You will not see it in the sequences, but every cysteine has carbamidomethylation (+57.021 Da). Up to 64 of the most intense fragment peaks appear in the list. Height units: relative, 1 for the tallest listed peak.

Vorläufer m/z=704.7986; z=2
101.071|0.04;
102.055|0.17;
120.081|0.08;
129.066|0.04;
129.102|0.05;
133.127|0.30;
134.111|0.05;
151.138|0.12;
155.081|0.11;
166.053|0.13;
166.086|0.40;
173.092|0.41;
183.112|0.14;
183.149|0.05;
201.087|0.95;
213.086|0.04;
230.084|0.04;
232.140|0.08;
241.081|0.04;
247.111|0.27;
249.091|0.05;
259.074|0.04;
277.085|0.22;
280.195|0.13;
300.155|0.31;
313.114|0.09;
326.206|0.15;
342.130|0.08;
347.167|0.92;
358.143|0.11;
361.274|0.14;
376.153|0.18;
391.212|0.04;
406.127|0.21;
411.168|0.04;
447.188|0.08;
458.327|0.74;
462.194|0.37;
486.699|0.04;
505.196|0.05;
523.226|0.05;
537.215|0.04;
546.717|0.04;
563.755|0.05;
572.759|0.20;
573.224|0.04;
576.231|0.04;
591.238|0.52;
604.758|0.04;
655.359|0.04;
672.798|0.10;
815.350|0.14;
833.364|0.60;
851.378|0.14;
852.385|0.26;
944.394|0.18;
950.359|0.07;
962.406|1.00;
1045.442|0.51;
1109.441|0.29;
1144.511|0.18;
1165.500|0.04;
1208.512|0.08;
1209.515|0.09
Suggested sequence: AEVM(ox)EEIEDGRD (confidence 99%)
Modified residues: oxidation on M4 | Molecular formula: C55H89N15O26S | Theoretical neutral mass: 1407.5824 Da | Error: +0.2 ppm | Explained intensity: 68% | Protein match: Serine/threonine-protein kinase 10 (STK10, O94804) | Measured neutral mass: 1407.583 Da
Explained peaks:
m/z 102.055: imm E
m/z 173.092: a2
m/z 201.087: b2
m/z 247.111: internal VM(ox)
m/z 249.091: internal M(ox)E-CO
m/z 259.074: internal M(ox)E-H2O
m/z 277.085: internal M(ox)E
m/z 300.155: b3
m/z 347.167: y3
m/z 358.143: internal EVM(ox)-H2O
m/z 376.153: internal EVM(ox)
m/z 406.127: internal M(ox)EE
m/z 447.188: b4
m/z 462.194: y4
m/z 505.196: internal EVM(ox)E
m/z 572.759: y10-CH4SO^2
m/z 573.224: y5-H2O
m/z 576.231: b5
m/z 591.238: y5
m/z 604.758: y10^2
m/z 672.798: precursor-CH4SO^2
m/z 815.350: y7-H2O
m/z 833.364: y7
m/z 944.394: y8-H2O
m/z 962.406: y8
m/z 1045.442: y9-CH4SO
m/z 1109.441: y9
m/z 1144.511: y10-CH4SO
m/z 1208.512: y10
m/z 1209.515: y10 M+1

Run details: Sample origin: Homo sapiens. Experimental condition: material: T lymphocyte nuclei; extract: TiO2 phosphopeptide enrichment; silac mix: resting vs IL-2 stimulated 5 min. How were the ions fragmented? By HCD.